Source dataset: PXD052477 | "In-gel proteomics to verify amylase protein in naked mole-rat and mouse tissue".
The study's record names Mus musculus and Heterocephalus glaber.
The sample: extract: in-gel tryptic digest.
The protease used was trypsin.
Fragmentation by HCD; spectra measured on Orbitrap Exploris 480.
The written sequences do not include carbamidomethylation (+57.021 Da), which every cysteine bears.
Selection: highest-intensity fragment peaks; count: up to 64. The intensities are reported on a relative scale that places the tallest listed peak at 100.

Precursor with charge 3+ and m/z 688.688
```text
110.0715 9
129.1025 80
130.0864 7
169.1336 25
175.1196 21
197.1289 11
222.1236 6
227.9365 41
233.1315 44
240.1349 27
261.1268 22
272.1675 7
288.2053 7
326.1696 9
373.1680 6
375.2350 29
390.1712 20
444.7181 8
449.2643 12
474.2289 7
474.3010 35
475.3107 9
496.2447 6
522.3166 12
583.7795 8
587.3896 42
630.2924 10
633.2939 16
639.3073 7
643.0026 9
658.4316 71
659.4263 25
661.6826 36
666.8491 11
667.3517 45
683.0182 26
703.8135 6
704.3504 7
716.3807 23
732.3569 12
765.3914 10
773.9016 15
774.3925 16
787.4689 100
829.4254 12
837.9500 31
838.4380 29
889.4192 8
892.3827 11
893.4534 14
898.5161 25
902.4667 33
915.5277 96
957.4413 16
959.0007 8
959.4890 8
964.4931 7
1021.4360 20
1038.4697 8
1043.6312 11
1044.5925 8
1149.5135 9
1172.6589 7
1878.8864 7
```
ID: M(ox)LEKDVCEKQEALVSLR - secure, 99%
Modifications: oxidation on M1
Elemental formula: C86H150N24O30S2
Share of listed intensity explained: 69%
Precursor neutral mass: 2063.042 Da
Fragment assignments: y(1) 175.1196, b(2)-CH4SO 197.1289, a(2) 233.1315, b(2) 261.1268, y(2) 288.2053, b(3)-CH4SO 326.1696, y(3) 375.2350, b(3) 390.1712, y(8)-H2O++ 449.2643, y(4) 474.3010, y(9)++ 522.3166, y(5) 587.3896, b(10)-H2O++ 630.2924, b(5) 633.2939, b(10)++ 639.3073, y(6) 658.4316, y(11)++ 666.8491, precursor-CH4SO+++ 667.3517, precursor-NH3+++ 683.0182, b(11)++ 703.8135, y(12)++ 716.3807, b(6) 732.3569, y(13)-NH3++ 765.3914, y(13)++ 773.9016, y(7) 787.4689, y(14)-NH3++ 829.4254, y(14)++ 837.9500, b(7) 892.3827, y(15)-H2O++ 893.4534, y(8)-NH3 898.5161, y(15)++ 902.4667, y(8) 915.5277, b(8)-CH4SO 957.4413, y(16)++ 959.0007, b(8) 1021.4360, y(9) 1043.6312, b(9) 1149.5135, y(10) 1172.6589